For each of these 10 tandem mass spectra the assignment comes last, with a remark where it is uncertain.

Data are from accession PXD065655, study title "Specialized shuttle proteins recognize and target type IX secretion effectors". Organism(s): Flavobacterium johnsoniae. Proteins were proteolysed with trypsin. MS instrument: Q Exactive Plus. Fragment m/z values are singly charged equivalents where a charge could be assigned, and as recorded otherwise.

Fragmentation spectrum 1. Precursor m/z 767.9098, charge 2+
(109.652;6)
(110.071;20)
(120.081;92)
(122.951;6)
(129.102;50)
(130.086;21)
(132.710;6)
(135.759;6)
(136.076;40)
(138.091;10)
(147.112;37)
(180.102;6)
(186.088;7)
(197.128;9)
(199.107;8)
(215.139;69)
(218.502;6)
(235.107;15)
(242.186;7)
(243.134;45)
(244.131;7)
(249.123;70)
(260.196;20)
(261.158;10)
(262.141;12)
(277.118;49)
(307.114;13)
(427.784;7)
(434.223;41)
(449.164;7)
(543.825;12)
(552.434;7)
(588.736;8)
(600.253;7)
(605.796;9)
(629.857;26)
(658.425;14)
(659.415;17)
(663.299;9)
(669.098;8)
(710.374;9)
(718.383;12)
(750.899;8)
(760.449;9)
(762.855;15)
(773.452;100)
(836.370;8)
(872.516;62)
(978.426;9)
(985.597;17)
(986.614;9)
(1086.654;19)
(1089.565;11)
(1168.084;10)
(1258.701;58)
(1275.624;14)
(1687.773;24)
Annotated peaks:
m/z 147.112: y1
m/z 260.196: y2
m/z 658.425: y5
m/z 773.452: y6
m/z 872.516: y7
m/z 985.597: y8
m/z 1086.654: y9
m/z 543.825: y9(2+)
m/z 1258.701: y11
m/z 629.857: y11(2+)
m/z 277.118: b2
m/z 449.164: b4
m/z 663.299: b6
m/z 1275.624: b11
m/z 129.102: y1-18
m/z 130.086: y1-17
m/z 242.186: y2-18
m/z 249.123: a2
m/z 197.128: TL-18 internal
m/z 215.139: TL internal
m/z 243.134: IE internal
m/z 120.081: Imm-F
Candidate sequences:
- FEGDTLVN(deam)RIELK | 90%
Molecular formula: C68H111N17O23 | Calculated mass: 1533.8039 Da | Precursor error: +0.8 ppm | Backbone bonds with an ion: 8 of 12 | Neutral mass: 1533.805 Da

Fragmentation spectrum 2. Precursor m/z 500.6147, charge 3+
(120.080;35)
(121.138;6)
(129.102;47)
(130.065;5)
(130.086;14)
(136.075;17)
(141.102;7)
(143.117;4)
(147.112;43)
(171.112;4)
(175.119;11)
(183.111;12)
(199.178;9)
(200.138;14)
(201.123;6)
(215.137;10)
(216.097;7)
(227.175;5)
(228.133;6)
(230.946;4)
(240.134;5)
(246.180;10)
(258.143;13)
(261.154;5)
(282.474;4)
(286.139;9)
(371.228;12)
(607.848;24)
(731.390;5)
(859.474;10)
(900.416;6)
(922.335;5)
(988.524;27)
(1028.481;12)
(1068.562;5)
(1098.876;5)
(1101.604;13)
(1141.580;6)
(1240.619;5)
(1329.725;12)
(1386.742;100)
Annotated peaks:
m/z 147.112: y1
m/z 246.180: y2
m/z 731.390: y6
m/z 988.524: y8
m/z 1101.604: y9
m/z 607.848: y10(2+)
m/z 1329.725: y11
m/z 1386.742: y12
m/z 171.112: b2
m/z 286.139: b3
m/z 129.102: y1-18
m/z 130.086: y1-17
m/z 143.117: a2
m/z 258.143: a3
m/z 199.178: LL-28 internal
m/z 227.175: LL internal
m/z 371.228: LEK internal
Candidate sequences:
- IGN(deam)LLEKEDQIVK | 98%
Molecular formula: C66H114N16O23 | Calculated mass: 1498.8243 Da | Precursor error: -1.3 ppm | Backbone bonds with an ion: 8 of 12 | Neutral mass: 1498.822 Da

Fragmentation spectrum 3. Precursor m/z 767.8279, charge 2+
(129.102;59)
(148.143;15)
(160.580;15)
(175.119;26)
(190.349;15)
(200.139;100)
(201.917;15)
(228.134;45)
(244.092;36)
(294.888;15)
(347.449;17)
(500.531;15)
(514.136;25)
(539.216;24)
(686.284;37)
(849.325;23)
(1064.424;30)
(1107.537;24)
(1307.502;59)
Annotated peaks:
m/z 539.216: y4
m/z 686.284: y5
m/z 1064.424: y9
m/z 1307.502: y11
m/z 228.134: b2
m/z 129.102: y1-18
m/z 200.139: a2
m/z 244.092: NE internal
Candidate sequences:
- NINEGGTYFDNM(diox)K | 40%
Neutral mass: 1533.641 Da

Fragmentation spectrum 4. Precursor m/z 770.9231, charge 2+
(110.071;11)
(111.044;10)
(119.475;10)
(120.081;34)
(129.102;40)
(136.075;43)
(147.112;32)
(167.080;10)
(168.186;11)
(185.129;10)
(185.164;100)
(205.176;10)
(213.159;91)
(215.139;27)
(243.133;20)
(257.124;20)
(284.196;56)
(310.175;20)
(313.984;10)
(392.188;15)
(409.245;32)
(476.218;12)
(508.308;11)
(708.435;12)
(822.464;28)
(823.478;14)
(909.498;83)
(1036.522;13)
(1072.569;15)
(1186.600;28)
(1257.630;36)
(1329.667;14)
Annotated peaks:
m/z 147.112: y1
m/z 310.175: y2
m/z 409.245: y3
m/z 508.308: y4
m/z 708.435: y6
m/z 822.464: y8
m/z 909.498: y9
m/z 1072.569: y10
m/z 1186.600: y11
m/z 1257.630: y12
m/z 213.159: b2
m/z 284.196: b3
m/z 129.102: y1-18
m/z 185.164: a2
m/z 185.129: IA internal
m/z 257.124: AAN internal
m/z 136.075: Imm-Y
Candidate sequences:
- VIAANYSGGSIVVYK | 99%
Molecular formula: C71H113N17O21 | Calculated mass: 1539.8297 Da | Precursor error: +1.3 ppm | Backbone bonds with an ion: 11 of 14 | Neutral mass: 1539.832 Da

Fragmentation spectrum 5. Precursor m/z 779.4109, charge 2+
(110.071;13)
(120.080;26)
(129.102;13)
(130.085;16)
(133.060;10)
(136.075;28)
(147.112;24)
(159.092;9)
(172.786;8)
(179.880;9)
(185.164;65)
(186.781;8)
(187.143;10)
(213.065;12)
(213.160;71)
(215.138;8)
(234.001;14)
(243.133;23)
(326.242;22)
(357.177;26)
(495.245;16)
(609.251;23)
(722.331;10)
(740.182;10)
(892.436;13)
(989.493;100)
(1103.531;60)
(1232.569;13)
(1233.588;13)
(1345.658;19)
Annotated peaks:
m/z 147.112: y1
m/z 609.251: y4
m/z 722.331: y5
m/z 892.436: y7
m/z 989.493: y8
m/z 495.245: y8(2+)
m/z 1103.531: y9
m/z 1232.569: y10
m/z 1345.658: y11
m/z 213.160: b2
m/z 326.242: b3
m/z 129.102: y1-18
m/z 130.085: y1-17
m/z 185.164: a2
m/z 215.138: LE-28 internal
m/z 243.133: LE internal
m/z 357.177: LEN internal
m/z 159.092: Imm-W
Candidate sequences:
- LVLENPIGLEDW(diox)K | 85%
Molecular formula: C71H112N16O23 | Calculated mass: 1556.8086 Da | Precursor error: -0.9 ppm | Backbone bonds with an ion: 8 of 12 | Neutral mass: 1556.807 Da

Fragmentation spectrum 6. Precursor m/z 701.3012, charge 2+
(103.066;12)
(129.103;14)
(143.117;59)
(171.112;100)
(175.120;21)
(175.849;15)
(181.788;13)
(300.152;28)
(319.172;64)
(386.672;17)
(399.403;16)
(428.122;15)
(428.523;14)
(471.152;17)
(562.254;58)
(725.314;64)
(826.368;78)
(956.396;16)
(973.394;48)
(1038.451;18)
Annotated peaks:
m/z 175.120: y1
m/z 319.172: y3
m/z 562.254: y5
m/z 725.314: y6
m/z 826.368: y7
m/z 973.394: y8
m/z 171.112: b2
m/z 300.152: b3
m/z 956.396: y8-17
m/z 1038.451: y9-64
m/z 143.117: a2
Candidate sequences:
- VAEEM(ox)TYQN(deam)GSR | 98%
Molecular formula: C56H88N16O24S | Calculated mass: 1400.5878 Da | Precursor error: +0.0 ppm | Backbone bonds with an ion: 8 of 11 | Neutral mass: 1400.588 Da

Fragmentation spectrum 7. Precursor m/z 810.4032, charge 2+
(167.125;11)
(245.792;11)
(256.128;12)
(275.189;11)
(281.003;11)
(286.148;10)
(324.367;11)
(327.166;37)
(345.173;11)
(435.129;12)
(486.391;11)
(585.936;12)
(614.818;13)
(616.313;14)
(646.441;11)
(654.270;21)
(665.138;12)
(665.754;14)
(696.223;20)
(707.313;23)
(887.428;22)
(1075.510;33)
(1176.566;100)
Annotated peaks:
m/z 616.313: y6
m/z 887.428: y9
m/z 1075.510: y11
m/z 1176.566: y12
m/z 345.173: b4
m/z 256.128: b3-18
m/z 327.166: b4-18
Candidate sequences:
- TATAVTSTGDVGAAQNR | 90%
Molecular formula: C64H110N22O27 | Calculated mass: 1618.7911 Da | Precursor error: +0.5 ppm | Backbone bonds with an ion: 5 of 16 | Neutral mass: 1618.792 Da

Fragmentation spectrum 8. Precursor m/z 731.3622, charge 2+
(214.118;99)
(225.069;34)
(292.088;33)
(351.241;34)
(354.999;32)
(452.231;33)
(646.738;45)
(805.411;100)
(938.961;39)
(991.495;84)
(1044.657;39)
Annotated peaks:
m/z 805.411: y7
m/z 991.495: y9
m/z 214.118: b2
Candidate sequences:
- VNEGASVNSNETIK | 60%
Neutral mass: 1460.710 Da

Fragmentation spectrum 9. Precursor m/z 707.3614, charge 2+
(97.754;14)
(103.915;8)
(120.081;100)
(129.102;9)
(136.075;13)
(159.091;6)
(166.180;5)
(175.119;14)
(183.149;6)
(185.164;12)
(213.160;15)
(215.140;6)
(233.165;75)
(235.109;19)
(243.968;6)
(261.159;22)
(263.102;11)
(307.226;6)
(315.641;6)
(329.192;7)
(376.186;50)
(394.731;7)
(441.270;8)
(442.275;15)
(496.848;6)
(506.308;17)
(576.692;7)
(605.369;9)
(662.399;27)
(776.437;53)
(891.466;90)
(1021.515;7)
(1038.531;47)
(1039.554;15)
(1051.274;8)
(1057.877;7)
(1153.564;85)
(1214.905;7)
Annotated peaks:
m/z 175.119: y1
m/z 506.308: y4
m/z 605.369: y5
m/z 662.399: y6
m/z 776.437: y7
m/z 891.466: y8
m/z 1038.531: y9
m/z 1153.564: y10
m/z 261.159: b2
m/z 376.186: b3
m/z 1021.515: y9-17
m/z 233.165: a2
m/z 235.109: FD-28 internal
m/z 263.102: FD internal
m/z 120.081: Imm-F
Candidate sequences:
- LFDFN(deam)NGVAFIR | 90%
- LFDFNN(deam)GVAFIR | 5%
Molecular formula: C67H96N16O18 | Calculated mass: 1412.7089 Da | Precursor error: -0.4 ppm | Backbone bonds with an ion: 8 of 11 | Neutral mass: 1412.708 Da

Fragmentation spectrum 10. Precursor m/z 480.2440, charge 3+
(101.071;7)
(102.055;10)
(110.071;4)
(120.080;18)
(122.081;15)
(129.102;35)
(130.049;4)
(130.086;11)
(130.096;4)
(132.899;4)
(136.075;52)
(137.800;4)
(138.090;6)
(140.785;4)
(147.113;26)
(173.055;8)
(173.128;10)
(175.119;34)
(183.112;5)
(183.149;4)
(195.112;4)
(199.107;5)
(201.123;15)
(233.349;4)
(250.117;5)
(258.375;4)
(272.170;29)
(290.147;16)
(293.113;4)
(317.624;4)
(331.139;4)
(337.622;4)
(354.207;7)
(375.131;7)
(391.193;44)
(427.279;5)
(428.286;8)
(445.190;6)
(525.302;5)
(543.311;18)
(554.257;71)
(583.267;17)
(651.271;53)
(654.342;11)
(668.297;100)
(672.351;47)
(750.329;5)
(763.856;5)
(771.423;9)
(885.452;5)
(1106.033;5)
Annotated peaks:
m/z 175.119: y1
m/z 290.147: y2
m/z 391.193: y3
m/z 554.257: y4
m/z 668.297: y5
m/z 428.286: b4
m/z 543.311: b5
m/z 672.351: b6
m/z 771.423: b7
m/z 651.271: y5-17
m/z 750.329: y6-17
m/z 525.302: b5-18
m/z 654.342: b6-18
m/z 173.128: VT-28 internal
m/z 183.112: VT-18 internal
m/z 201.123: VT internal
m/z 445.190: TVN(deam)E internal
m/z 102.055: Imm-E
m/z 136.075: Imm-Y
Candidate sequences:
- KVTVN(deam)EVNYTDR | 99%
Molecular formula: C61H99N17O23 | Calculated mass: 1437.7100 Da | Precursor error: +0.1 ppm | Backbone bonds with an ion: 8 of 11 | Neutral mass: 1437.710 Da